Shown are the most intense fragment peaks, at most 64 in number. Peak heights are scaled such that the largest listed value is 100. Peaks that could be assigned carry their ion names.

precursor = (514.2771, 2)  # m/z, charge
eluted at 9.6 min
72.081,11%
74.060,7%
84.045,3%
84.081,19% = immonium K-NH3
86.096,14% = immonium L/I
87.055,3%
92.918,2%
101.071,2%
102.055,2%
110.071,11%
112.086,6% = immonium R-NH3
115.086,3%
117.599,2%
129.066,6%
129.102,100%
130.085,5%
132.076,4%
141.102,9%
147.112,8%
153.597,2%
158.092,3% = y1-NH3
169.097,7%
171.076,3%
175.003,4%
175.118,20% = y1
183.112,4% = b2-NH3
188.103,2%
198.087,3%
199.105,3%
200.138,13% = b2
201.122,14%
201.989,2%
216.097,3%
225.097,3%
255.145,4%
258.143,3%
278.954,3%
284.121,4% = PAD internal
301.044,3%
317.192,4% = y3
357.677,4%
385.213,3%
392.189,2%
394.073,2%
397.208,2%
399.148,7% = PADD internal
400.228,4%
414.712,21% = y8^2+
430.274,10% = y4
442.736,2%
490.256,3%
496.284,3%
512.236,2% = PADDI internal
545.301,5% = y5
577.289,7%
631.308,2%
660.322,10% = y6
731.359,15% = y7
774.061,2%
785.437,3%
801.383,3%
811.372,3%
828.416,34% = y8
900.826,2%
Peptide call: AKPADDIAAR - 99%
Modified residues: none; Formula: C43H74N14O15; Calculated monoisotopic mass: 1026.5458 Da; Cleavages seen: 7 of 9; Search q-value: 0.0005; Species: Nitrospira moscoviensis; Residues the ladder does not order: A1-K2

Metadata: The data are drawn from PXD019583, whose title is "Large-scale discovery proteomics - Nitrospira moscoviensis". In terms of species, the sample is from Nitrospira moscoviensis. Sample conditions: run type: fraction series; strain: M-1; genome: NZ_CP011801.1; material: cells; medium: NOB mineral salts medium with nitrite; setting: membrane bioreactor, steady state; extract: soluble protein fraction, high pH reversed-phase fractionated; fraction: high pH fraction 1. The proteins had been digested by trypsin. The peptides were measured on Q Exactive.